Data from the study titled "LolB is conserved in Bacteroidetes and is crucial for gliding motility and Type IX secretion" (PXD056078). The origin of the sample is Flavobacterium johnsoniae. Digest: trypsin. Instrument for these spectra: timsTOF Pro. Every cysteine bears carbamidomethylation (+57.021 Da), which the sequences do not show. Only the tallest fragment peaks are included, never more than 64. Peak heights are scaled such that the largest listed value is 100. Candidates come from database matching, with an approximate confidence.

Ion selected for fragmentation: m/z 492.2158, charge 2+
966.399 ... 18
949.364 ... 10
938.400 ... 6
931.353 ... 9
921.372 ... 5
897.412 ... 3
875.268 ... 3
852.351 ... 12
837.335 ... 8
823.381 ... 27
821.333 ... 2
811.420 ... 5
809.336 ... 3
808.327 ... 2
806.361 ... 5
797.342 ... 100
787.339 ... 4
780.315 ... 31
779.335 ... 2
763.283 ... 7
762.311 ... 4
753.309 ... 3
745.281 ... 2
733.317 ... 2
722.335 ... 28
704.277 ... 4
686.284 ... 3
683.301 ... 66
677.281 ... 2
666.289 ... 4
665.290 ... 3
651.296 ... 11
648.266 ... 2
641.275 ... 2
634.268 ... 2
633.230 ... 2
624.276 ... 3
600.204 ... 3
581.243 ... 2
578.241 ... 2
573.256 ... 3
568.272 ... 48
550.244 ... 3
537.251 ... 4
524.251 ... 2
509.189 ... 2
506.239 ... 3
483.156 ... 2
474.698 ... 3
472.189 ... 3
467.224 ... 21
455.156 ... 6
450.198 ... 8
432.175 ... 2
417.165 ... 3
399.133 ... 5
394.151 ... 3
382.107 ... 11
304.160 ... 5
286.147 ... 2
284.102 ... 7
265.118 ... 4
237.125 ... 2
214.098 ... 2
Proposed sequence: WNDTYER (prob. 99%)
Modified residues: none
Chemical formula: C43H58N12O15
Calculated monoisotopic mass: 982.4145 Da
Intensity explained: 55%
Bonds covered: 5 of 6
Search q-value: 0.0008
Observed mass: 982.417 Da
Interpreted peaks:
- y2, 304.160
- y3, 467.224
- y4, 568.272
- y5, 683.301
- y6, 797.342
- y2-H2O, 286.147
- y3-NH3, 450.198
- y5-H2O, 665.290
- y6-H2O, 779.335
- y6-NH3, 780.315
- b2-NH3, 284.102
- b3-NH3, 399.133
- int TY-CO, 237.125
- int TY, 265.118
- int DTYE, 509.189